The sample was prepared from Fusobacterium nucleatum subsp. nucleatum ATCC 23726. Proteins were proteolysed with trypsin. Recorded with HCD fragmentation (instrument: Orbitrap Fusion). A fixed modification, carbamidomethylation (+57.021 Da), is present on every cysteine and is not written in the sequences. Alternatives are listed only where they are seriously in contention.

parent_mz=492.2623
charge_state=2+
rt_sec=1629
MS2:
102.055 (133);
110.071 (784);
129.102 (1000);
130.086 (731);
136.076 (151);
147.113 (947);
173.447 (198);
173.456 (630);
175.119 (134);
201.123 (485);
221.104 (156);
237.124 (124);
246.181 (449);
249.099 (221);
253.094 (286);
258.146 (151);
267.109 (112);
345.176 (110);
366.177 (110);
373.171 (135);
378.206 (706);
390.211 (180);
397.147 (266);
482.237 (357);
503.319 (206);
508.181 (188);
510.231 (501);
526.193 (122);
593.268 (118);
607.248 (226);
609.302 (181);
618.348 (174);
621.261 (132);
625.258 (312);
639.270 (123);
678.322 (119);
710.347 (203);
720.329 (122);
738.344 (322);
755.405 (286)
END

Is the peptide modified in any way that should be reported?
Yes. Modification entry: deamidation on N4.

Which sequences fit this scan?
VEHN(+0.98)SGIVK
Conf.: 98%

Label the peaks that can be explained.
102.055 imm. E; 110.071 imm. H; 129.102 y1-18; 130.086 y1-17; 147.113 y1; 201.123 a2; 246.181 y2; 249.099 EH-18 internal; 253.094 HN(+0.98) internal; 258.146 SGI internal; 267.109 EH internal; 366.177 b3; 373.171 N(+0.98)SGI internal; 378.206 y7^2+; 397.147 HN(+0.98)SG internal; 503.319 y5; 607.248 b6-18; 618.348 y6; 625.258 b6; 710.347 a7; 720.329 b7-18; 738.344 b7; 755.405 y7

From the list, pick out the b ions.
b3, b6 and b7.

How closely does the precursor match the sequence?
With a calculated m/z of 492.2615, the error comes to +1.7 ppm.

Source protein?
Outer membrane autotransporter barrel domain protein (HMPREF0397_0489, D5RBA4), residues 951 to 959.